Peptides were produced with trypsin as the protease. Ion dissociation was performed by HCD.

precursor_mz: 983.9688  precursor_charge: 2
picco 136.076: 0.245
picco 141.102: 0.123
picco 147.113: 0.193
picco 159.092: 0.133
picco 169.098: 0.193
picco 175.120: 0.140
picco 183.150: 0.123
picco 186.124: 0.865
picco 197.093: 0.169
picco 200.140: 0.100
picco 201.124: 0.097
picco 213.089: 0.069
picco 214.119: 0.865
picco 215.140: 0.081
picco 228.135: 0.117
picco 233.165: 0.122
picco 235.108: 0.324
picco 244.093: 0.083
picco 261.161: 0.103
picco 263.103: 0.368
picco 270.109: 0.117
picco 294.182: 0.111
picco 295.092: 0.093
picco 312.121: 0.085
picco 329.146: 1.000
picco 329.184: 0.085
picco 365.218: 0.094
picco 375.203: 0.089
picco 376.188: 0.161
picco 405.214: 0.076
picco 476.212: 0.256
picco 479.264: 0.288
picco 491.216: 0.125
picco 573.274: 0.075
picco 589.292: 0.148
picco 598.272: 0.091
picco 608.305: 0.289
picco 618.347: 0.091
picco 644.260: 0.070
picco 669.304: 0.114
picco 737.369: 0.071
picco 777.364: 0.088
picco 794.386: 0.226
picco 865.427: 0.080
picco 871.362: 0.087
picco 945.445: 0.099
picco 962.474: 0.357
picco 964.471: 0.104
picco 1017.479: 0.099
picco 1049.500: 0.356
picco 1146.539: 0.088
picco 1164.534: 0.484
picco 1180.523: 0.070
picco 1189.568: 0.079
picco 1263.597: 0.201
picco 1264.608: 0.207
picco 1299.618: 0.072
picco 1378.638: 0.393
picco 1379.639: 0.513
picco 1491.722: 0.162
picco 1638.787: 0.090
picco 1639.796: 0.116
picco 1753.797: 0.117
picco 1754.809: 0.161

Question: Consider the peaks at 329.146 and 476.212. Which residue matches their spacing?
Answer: The gap equals 147.066 and corresponds to phenylalanine (F), which has a residue mass of 147.068.

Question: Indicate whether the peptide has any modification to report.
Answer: No.

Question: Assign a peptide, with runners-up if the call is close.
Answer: NVDFLDVDSPAWENAFK (confidence 0.99)

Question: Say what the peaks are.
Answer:
y1	147.113
y2	294.182
y3	365.218
y4	479.264
y5	608.305
y6	794.386
y7	865.427
y8	962.474
y9	1049.500
y10	1164.534
y11	1263.597
y12	1378.638
y13	1491.722
y14	1638.787
y15	1753.797
b2	214.119
b3	329.146
b4	476.212
b5	589.292
y6-NH3	777.364
y8-NH3	945.445
y10-H2O	1146.539
b2-NH3	197.093
b3-NH3	312.121
a2	186.124
PA-CO internal	141.102
PA internal	169.098
FL-CO internal	233.165
DF-CO internal	235.108
EN internal	244.093
FL internal	261.161
DF internal	263.103
DFL internal	376.188
DFLD internal	491.216
PAWENA internal	669.304
imm. W	159.092
y11 13C	1264.608
y12 13C	1379.639
y14 13C	1639.796
y15 13C	1754.809